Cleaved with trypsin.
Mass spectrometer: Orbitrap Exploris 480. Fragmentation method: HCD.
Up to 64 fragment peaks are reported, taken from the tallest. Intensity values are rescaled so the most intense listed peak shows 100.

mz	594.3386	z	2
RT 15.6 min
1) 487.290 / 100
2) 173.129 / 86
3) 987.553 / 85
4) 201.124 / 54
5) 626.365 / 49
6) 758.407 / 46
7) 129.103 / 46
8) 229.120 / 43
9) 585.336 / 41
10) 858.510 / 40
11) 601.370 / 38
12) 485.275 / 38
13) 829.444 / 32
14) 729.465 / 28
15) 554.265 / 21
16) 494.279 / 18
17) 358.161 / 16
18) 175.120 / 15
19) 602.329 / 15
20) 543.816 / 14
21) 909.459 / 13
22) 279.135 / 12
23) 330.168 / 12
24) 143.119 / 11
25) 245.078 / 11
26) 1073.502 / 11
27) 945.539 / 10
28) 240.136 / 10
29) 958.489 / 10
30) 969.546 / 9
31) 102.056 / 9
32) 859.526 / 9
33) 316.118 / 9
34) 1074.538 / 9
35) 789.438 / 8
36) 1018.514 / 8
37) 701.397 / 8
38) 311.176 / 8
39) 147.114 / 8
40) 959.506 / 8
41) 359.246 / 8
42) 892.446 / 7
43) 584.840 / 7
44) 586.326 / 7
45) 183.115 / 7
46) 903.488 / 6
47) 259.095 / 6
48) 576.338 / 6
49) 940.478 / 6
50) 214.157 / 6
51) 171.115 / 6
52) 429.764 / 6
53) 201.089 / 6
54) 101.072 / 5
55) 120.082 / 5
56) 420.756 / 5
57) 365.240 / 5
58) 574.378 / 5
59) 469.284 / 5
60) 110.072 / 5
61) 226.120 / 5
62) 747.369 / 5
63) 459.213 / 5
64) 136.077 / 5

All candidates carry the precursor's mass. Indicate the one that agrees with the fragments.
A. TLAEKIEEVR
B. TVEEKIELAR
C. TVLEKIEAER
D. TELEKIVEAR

TVEEKIELAR (B).

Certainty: 0.99
Peak assignments:
- 102.056: Imm-E
- 173.129: a2
- 175.120: y1
- 183.115: b2-H2O
- 201.124: b2
- 229.120: int(VE)
- 259.095: int(EE)
- 330.168: b3
- 358.161: int(VEE)
- 359.246: y3
- 365.240: y6^2+
- 420.756: y7-H2O^2+
- 429.764: y7^2+
- 459.213: b4
- 485.275: y8-H2O^2+
- 494.279: y8^2+
- 543.816: y9^2+
- 585.336: precursor-H2O^2+
- 601.370: y5
- 729.465: y6
- 829.444: b7
- 858.510: y7
- 969.546: y8-H2O
- 987.553: y8